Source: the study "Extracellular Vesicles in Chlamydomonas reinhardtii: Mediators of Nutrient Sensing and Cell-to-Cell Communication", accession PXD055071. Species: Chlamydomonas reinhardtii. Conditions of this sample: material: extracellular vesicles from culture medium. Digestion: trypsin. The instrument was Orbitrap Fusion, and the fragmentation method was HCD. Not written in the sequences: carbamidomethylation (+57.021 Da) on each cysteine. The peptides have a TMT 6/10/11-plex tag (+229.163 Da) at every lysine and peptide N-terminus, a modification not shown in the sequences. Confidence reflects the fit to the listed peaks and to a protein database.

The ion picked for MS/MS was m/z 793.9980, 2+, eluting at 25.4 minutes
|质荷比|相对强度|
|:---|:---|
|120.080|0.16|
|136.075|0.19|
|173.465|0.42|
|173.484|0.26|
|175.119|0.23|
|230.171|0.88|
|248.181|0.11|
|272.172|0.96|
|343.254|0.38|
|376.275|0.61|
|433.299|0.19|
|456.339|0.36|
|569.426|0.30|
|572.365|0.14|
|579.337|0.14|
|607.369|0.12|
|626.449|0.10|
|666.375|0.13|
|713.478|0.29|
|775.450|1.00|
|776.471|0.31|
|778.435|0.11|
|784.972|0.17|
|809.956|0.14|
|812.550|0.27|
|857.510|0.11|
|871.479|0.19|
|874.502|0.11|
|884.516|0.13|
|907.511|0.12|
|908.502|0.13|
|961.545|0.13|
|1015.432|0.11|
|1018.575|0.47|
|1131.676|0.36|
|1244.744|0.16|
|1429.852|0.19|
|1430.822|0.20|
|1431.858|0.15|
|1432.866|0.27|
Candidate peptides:
* LIIGSVPASSGK	0.99
Molecular formula: C66[13C]8H129N15[15N]2O20
Precursor mass error: +0.4 ppm
Cleavages seen: 9 of 11
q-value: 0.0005
Protein match: Ion transport domain-containing protein (CHLRE_02g112200v5, A0A2K3E314)
Residues whose order the peaks leave open: P7-A8
Interpreted peaks: 230.171 tag ion; 343.254 b1; 376.275 y1; 433.299 y2; 456.339 b2; 569.426 b3; 607.369 y4; 626.449 b4; 713.478 b5; 775.450 y6; 812.550 b6; 857.510 y7-17; 874.502 y7; 961.545 y8; 1018.575 y9; 1131.676 y10; 1244.744 y11